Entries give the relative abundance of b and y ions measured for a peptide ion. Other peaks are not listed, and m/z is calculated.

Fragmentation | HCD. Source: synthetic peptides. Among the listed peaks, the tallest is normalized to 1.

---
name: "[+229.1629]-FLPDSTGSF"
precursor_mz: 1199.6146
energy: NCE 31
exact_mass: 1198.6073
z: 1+
mz_array: [377.239,490.323,498.219,587.375,702.402,710.299,789.434,823.383,890.482,947.504,1034.536]
intensity_array: [0.80,1.00,0.02,0.02,0.63,0.26,0.14,0.11,0.12,0.09,0.12]
ion: ["b_1+","b_2+","y_5+","b_3+","b_4+","y_7+","b_5+","y_8+","b_6+","b_7+","b_8+"]

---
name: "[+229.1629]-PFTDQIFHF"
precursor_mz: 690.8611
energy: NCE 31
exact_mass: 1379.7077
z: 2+
mz_array: [166.086,303.145,450.214,474.291,575.339,608.322,818.425,931.509,1078.577]
intensity_array: [0.03,0.59,0.11,0.03,0.03,0.24,0.66,0.82,1.00]
ion: ["y_1+","y_2+","y_3+","b_2+","b_3+","b_8++","b_5+","b_6+","b_7+"]

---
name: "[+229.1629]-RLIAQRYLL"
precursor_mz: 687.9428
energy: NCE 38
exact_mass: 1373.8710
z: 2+
mz_array: [132.102,245.186,386.271,406.271,484.322,499.355,564.350,565.853,612.439,622.395,683.477,692.409,763.446,811.535,876.530,989.614]
intensity_array: [0.06,0.19,0.53,0.08,1.00,0.07,0.08,0.24,0.05,0.43,0.11,0.09,0.19,0.17,0.31,0.60]
ion: ["y_1+","y_2+","b_1+","b_5++","b_6++","b_2+","y_4+","b_7++","b_3+","b_8++","b_4+","y_5+","y_6+","b_5+","y_7+","y_8+"]

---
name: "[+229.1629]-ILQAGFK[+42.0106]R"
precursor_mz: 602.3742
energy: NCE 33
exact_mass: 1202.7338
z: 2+
mz_array: [175.119,343.254,345.224,456.338,492.293,515.318,549.314,584.397,620.352,655.434,712.456,748.410,859.524,861.494,1029.629]
intensity_array: [0.65,1.00,0.04,0.41,0.03,0.03,0.21,0.48,0.28,0.21,0.22,0.24,0.25,0.62,0.15]
ion: ["y_1+","b_1+","y_2+","b_2+","y_3+","b_7++","y_4+","b_3+","y_5+","b_4+","b_5+","y_6+","b_6+","y_7+","b_7+"]